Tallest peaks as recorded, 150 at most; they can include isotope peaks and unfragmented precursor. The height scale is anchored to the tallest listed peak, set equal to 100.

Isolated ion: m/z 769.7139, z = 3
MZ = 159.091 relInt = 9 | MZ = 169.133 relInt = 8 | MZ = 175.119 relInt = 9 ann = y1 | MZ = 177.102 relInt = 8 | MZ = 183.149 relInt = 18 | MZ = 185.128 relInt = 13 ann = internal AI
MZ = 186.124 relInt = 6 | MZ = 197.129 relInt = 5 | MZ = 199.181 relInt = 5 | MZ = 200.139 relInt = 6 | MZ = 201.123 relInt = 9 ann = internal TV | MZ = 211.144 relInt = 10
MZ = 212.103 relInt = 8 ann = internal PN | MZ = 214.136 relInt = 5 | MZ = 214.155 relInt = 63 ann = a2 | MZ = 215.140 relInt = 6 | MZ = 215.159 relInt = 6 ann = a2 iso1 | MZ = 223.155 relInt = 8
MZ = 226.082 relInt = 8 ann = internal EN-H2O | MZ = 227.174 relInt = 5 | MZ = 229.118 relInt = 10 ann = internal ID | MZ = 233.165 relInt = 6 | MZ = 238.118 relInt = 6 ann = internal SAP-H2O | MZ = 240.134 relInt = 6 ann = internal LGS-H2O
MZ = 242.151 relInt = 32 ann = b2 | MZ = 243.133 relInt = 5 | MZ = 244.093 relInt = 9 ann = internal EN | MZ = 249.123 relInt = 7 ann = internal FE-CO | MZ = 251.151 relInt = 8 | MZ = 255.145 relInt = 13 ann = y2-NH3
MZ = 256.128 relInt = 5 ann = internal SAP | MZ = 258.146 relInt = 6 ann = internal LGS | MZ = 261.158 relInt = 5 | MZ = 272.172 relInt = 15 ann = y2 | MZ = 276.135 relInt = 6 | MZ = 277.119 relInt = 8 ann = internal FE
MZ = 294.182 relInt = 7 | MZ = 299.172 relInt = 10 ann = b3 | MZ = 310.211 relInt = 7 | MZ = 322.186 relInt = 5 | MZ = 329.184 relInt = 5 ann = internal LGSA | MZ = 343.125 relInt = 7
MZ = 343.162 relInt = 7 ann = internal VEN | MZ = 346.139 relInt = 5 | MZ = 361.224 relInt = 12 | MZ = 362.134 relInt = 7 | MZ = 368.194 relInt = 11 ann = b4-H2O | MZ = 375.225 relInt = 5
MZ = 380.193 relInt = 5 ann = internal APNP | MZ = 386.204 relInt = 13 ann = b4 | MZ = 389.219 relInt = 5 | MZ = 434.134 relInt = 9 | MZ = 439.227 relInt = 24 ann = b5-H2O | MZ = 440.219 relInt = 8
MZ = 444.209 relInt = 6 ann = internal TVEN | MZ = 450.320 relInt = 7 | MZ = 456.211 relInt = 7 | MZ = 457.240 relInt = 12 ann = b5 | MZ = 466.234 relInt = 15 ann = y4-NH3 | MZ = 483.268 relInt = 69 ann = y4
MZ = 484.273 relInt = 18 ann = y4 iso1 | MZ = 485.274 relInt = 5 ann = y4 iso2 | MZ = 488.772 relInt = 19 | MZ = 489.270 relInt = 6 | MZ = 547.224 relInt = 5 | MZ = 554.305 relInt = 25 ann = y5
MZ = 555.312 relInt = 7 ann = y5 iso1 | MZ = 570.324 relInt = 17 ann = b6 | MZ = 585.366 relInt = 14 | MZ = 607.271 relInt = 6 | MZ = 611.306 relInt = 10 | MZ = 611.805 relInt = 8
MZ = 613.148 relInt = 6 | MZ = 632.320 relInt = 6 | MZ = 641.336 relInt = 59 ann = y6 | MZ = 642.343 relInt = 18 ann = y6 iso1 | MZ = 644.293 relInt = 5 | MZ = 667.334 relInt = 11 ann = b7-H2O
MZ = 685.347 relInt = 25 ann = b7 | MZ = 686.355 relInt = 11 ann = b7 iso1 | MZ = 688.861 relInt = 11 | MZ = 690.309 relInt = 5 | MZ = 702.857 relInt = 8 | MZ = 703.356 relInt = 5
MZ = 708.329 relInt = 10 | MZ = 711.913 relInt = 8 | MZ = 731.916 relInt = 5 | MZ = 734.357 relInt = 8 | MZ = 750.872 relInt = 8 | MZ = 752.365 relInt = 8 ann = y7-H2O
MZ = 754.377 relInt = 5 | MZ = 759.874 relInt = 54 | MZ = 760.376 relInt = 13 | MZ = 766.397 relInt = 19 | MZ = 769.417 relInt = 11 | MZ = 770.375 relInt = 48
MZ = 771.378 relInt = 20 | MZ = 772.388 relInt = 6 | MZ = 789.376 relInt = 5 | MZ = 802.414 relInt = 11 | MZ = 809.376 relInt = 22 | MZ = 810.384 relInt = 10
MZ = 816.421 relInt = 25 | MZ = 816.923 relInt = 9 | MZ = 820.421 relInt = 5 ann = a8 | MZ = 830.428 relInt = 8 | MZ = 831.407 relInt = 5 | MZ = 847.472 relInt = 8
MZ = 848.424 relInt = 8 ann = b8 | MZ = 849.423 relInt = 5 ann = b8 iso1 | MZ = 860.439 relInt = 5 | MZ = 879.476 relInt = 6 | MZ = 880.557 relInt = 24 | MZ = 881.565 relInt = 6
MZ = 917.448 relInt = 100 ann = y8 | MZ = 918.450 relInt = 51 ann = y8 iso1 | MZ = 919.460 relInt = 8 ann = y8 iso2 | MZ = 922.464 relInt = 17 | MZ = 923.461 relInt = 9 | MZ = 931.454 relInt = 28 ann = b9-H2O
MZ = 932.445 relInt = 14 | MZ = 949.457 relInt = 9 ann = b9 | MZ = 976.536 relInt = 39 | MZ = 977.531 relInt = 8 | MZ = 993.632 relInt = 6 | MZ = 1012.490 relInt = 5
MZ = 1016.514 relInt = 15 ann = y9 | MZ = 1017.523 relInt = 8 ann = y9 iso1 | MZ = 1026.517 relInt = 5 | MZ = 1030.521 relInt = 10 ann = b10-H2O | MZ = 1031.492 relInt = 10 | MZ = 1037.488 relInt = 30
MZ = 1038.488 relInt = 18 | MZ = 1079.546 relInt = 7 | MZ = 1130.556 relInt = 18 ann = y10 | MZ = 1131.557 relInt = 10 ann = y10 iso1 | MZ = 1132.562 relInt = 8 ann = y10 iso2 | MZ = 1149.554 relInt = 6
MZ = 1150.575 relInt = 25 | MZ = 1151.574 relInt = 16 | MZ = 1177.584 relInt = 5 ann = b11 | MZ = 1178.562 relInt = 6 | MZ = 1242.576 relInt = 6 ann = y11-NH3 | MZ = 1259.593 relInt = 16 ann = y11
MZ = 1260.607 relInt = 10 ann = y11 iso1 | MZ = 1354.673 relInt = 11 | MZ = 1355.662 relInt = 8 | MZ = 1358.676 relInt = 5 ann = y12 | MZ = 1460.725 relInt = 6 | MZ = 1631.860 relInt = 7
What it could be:
#1 [+57.0215]-ALGSAIDYTVENVFESAPNPR | 0.55
#2 another sequence or form | 0.45

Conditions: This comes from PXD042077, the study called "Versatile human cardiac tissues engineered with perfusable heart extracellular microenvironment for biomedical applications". This one is from Sus scrofa domesticus. Recorded for this sample: material: decellularized heart extracellular matrix hydrogel. The proteins had been digested by trypsin. Fragmentation: HCD; instrument: Q Exactive HF.